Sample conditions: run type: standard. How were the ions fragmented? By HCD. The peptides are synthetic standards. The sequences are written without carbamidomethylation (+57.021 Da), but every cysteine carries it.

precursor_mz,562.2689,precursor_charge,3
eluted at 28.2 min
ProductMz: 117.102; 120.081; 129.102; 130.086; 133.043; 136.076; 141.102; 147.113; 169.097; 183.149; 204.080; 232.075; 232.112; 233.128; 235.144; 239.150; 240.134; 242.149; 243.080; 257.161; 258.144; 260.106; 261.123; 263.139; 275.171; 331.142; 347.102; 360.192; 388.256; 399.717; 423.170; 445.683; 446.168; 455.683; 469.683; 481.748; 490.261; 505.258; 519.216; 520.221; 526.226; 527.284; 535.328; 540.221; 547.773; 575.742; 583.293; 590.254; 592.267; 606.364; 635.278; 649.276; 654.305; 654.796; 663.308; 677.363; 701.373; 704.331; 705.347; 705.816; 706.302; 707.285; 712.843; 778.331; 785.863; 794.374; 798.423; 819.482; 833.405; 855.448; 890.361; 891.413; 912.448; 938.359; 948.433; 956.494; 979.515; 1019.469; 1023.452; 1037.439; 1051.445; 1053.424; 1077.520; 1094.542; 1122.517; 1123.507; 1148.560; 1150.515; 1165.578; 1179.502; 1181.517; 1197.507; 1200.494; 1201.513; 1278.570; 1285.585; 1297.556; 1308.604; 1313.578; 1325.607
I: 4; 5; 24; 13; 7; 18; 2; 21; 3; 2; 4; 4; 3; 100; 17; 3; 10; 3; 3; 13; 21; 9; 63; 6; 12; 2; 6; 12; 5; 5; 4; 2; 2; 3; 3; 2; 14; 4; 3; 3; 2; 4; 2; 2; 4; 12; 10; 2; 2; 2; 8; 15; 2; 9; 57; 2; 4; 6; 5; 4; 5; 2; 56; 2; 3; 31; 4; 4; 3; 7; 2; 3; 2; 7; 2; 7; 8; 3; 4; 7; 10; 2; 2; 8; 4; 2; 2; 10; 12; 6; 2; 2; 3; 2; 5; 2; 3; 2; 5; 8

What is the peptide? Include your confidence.
PYVCADCGRAFIQK
How sure: 99%

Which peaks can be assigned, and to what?
  120.081 imm. F
  129.102 y1-H2O
  130.086 y1-NH3
  133.043 imm. C(cam)
  136.076 imm. Y
  147.113 y1
  204.080 CA-CO internal
  232.075 CA internal
  232.112 VC-CO internal
  233.128 a2
  235.144 YV-CO internal
  242.149 IQ internal
  257.161 y2-H2O
  258.144 y2-NH3
  260.106 VC internal
  261.123 b2
  263.139 YV internal
  275.171 y2
  331.142 VCA internal
  347.102 CAD internal
  360.192 b3
  388.256 y3
  423.170 YVC internal
  446.168 VCAD internal
  481.748 y8-NH3 2+
  490.261 y8 2+
  520.221 b4
  535.328 y4
  540.221 b9 2+
  547.773 y9 2+
  575.742 b10 2+
  583.293 y10 2+
  606.364 y5
  649.276 b11 2+
  654.305 y11-H2O 2+
  654.796 y11-NH3 2+
  663.308 y11 2+
  704.331 y12-NH3 2+
  705.816 b12 2+
  712.843 y12 2+
  785.863 y13-NH3 2+
  794.374 y13 2+
  819.482 y7
  979.515 y8
  1077.520 y9-NH3
  1094.542 y9
  1148.560 y10-NH3
  1165.578 y10
  1297.556 b11
  1325.607 y11

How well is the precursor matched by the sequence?
m/z calculated: 562.2693. Resulting error: -0.7 ppm.

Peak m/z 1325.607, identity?
The signal at m/z 1325.607 is annotated y11: the last 11 residues (CADCGRAFIQK), charge 1+.